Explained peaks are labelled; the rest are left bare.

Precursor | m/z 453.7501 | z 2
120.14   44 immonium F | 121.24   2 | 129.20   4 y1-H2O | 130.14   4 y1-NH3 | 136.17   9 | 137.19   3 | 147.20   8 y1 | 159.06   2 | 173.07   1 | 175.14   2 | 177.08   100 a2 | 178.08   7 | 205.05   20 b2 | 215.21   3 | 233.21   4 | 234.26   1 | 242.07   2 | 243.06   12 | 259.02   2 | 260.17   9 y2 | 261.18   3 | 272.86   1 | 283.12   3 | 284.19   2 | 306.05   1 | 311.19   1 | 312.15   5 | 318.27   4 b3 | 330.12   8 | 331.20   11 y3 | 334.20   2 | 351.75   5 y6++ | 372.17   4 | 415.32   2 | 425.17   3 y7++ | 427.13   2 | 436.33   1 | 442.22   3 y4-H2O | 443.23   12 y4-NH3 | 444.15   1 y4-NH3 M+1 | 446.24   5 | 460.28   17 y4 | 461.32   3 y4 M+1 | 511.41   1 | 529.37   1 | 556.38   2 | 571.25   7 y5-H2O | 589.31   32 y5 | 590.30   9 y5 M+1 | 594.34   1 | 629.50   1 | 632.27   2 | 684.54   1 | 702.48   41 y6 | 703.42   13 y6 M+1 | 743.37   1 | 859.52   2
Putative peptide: GFLEEALK, probability 99%
PTMs: none; Molecular formula: C42H67N9O13; Monoisotopic mass: 905.4858 Da; Matched intensity: 77%; Bond coverage: 7 of 7; Order not fixed by the main ion series: none

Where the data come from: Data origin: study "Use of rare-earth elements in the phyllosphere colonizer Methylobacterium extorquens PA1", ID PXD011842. Sample origin: Methylorubrum extorquens PA1. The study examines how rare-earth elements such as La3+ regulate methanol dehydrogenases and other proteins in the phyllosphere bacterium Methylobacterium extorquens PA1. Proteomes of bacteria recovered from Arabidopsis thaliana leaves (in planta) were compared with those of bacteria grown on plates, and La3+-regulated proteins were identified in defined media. Sample details: strain: PA1; material: bacterial cells. Digestion protease: trypsin. Fragmentation by HCD; spectra measured on Orbitrap Fusion. The fragment scans are low resolution (about ±0.5 m/z).